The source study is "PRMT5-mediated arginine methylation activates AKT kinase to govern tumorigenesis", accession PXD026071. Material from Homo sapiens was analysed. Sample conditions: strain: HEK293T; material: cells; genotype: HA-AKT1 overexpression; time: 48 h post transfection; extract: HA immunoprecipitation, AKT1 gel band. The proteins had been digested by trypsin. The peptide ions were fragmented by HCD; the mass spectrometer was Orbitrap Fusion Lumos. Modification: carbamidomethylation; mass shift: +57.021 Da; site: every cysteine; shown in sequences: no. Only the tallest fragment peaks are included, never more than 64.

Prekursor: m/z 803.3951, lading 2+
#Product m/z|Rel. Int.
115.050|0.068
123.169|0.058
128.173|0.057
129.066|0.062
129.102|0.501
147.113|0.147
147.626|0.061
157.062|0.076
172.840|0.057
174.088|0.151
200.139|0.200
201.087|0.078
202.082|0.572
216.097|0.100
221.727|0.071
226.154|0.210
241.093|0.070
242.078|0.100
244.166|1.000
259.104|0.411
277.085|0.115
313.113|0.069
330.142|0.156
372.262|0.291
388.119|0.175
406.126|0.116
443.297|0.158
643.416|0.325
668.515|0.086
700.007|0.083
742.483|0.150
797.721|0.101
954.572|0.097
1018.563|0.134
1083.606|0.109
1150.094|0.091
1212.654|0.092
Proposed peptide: NSGAEEM[Oxidation]EVSLAKPK
Confidence: very high
Elemental formula: C66H112N18O26S | Theoretical neutral mass: 1604.7716 Da | Mass error: +2.5 ppm | Bond coverage: 10 of 14 | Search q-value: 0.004 | Peptide ends: one end was not made by the enzyme | Residues whose order the peaks leave open: N1-S2, M7-E8, S10-L11
Fragment assignments:
y1 +K	147.113
y2 +P	244.166
y3 +K	372.262
y4 +A	443.297
y6 +SL	643.416
y7 +V	742.483
y9 +M[Oxidation]E	1018.563
b2 +NS	202.082
b3 +G	259.104
b4 +A	330.142
y1-H2O	129.102
y2-H2O	226.154
y10-CH4SO	1083.606
y11-CH4SO	1212.654
b3-H2O	241.093
b3-NH3	242.078
b4-NH3	313.113
a2	174.088
GA internal	129.066
AK internal	200.139
AE internal	201.087
SGA internal	216.097
EM[Oxidation] internal	277.085
EEM[Oxidation]-H2O internal	388.119
EEM[Oxidation] internal	406.126